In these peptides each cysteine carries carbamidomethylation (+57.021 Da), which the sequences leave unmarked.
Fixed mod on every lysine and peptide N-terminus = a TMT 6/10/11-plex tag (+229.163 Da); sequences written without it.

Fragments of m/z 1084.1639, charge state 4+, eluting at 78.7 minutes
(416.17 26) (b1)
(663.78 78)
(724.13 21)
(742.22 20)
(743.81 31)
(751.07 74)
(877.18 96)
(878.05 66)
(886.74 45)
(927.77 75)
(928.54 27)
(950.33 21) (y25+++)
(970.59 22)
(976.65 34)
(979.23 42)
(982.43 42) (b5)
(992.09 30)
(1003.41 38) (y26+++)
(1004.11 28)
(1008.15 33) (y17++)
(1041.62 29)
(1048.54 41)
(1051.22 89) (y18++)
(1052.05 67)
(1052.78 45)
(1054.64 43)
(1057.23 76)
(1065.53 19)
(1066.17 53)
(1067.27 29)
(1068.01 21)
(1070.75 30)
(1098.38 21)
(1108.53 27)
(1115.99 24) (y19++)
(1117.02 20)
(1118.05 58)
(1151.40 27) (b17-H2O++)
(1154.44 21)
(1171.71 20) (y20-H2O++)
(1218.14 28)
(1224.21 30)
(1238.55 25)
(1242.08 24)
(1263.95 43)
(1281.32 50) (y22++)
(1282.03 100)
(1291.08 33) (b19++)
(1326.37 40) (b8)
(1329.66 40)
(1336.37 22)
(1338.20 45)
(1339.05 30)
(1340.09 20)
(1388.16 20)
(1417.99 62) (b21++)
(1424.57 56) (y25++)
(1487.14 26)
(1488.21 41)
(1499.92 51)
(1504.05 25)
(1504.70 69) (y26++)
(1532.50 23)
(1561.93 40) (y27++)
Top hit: WQCDYDNDCGDNSDEESCTPRPCSESEFSCANGR [good]
Modified residues: only the fixed ones
Mass error: +0.1 ppm
Share of listed intensity explained: 26%
Observed mass: 4332.626 Da
Residues whose order the peaks leave open: Q2-Y5, D6-N7, G10-N12, S13-E15, C18-T19, P20-R21, P22-R34

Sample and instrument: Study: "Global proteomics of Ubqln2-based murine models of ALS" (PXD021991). The study's record names Homo sapiens and Mus musculus. enzyme=trypsin. Ion dissociation was performed by CID. MS2 resolution: low (0.5 m/z tolerance).